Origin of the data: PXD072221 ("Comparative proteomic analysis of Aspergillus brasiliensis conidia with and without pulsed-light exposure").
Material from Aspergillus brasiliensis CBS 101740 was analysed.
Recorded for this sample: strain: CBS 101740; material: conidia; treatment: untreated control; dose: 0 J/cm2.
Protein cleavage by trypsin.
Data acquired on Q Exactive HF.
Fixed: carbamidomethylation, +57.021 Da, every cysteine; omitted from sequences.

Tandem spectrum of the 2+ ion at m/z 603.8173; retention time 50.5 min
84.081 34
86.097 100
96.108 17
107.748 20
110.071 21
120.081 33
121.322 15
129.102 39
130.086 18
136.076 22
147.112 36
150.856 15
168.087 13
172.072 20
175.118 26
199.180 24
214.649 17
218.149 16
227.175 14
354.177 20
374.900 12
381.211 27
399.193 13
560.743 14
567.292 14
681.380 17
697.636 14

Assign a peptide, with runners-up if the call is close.
GGGNLQLWYAK
Estimated confidence: very strong, 99%
Alternative assignments: n/a

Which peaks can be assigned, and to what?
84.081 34 immonium K-NH3
86.097 100 immonium L/I
96.108 17 ?
107.748 20 ?
110.071 21 ?
120.081 33 ?
121.322 15 ?
129.102 39 y1-H2O
130.086 18 y1-NH3
136.076 22 immonium Y
147.112 36 y1
150.856 15 ?
168.087 13 ?
172.072 20 b3
175.118 26 ?
199.180 24 ?
214.649 17 ?
218.149 16 y2
227.175 14 ?
354.177 20 ?
374.900 12 ?
381.211 27 y3
399.193 13 b5
560.743 14 ?
567.292 14 y4
681.380 17 ?
697.636 14 ?

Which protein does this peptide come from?
L-type lectin-like domain-containing protein (ASPBRDRAFT_136332, A0A1L9U6E5), residues 97 to 107.

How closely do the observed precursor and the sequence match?
Calculated m/z 603.8169 implies an error of +0.6 ppm.